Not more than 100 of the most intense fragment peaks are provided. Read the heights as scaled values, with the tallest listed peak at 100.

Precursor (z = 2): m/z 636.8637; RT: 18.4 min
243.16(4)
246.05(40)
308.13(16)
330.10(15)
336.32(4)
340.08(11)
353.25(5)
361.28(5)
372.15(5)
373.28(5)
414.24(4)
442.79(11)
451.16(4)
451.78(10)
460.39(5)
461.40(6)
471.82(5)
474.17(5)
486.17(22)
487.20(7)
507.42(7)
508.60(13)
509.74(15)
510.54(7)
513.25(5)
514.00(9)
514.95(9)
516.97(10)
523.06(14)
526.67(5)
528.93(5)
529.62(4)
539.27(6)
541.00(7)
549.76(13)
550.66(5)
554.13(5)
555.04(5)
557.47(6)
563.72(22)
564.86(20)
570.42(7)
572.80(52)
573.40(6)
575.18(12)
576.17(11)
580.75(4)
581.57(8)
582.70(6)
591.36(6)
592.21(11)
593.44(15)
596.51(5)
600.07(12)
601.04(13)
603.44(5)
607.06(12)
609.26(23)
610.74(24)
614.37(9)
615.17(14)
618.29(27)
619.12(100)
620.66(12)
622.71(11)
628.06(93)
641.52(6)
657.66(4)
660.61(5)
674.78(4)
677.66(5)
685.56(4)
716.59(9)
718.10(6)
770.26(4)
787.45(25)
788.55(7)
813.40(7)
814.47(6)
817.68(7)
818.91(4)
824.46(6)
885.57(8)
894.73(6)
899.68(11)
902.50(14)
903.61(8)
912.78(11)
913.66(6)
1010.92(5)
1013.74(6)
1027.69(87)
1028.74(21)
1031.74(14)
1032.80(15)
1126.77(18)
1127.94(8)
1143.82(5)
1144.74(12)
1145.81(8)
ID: KLEDAGAKVDVK [0.99]
Theoretical neutral mass: 1271.7085 Da
Matched intensity: 38%
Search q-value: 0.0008
Measured neutral mass: 1271.713 Da
Order not shown by the fragments: A7-K8, V11-K12
Marked peaks: 628.06 (precursor-H2O++) | 1027.69 (b10+) | 572.80 (y11++) | 246.05 (y2+) | 787.45 (y8+) | 486.17 (b4+) | 1028.74 (b10+ 13C) | 1031.74 (y10+) | 902.50 (y9+) | 1144.74 (y11+) | 451.78 (y9++) | 716.59 (y7+) | 614.37 (b6+) | 1145.81 (y11+ 13C) | 903.61 (y9+ 13C) | 788.55 (y8+ 13C) | 813.40 (b8+) | 487.20 (b4+ 13C) | 570.42 (y5-H2O+) | 539.27 (b5-H2O+) | 557.47 (b5+) | 460.39 (y4+) | 361.28 (y3+) | 353.25 (b3-H2O+)

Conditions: Enzymatic digestion was performed using trypsin. Tandem mass spectra were obtained on LTQ Orbitrap Elite. Expect fragment mass errors of up to 0.5 m/z.